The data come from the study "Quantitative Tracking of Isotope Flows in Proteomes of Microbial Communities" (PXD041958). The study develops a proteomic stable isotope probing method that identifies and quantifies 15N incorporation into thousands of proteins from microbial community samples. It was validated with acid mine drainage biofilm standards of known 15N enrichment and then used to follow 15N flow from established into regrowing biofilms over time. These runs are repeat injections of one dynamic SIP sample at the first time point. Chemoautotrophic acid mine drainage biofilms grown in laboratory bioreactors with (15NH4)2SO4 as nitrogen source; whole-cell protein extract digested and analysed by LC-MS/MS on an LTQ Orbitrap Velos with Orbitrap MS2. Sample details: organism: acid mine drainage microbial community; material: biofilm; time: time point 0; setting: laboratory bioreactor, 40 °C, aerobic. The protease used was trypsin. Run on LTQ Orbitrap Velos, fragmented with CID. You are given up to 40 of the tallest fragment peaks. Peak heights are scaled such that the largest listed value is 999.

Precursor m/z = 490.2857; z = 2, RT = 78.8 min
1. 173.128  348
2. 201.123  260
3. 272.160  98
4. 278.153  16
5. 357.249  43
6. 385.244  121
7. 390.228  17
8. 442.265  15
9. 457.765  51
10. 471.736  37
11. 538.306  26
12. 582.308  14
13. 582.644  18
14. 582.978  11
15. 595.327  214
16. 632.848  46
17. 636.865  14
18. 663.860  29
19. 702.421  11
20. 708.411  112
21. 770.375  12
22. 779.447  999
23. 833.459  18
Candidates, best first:
- TVAIGFLMK (prob. 0.99)
Modified residues: none | Formula: C46H78N10O11S | Theoretical neutral mass: 978.5572 Da | Precursor error: -0.4 ppm | Share of listed intensity explained: 91% | Order not shown by the fragments: T1-V2, F6-L7
Peaks accounted for: 779.447: y7; 173.128: a2; 201.123: b2; 595.327: y5; 385.244: b4; 708.411: y6; 272.160: b3; 357.249: a4; 538.306: y4; 833.459: b8; 390.228: y7^2+; 278.153: y2; 442.265: b5; 702.421: b7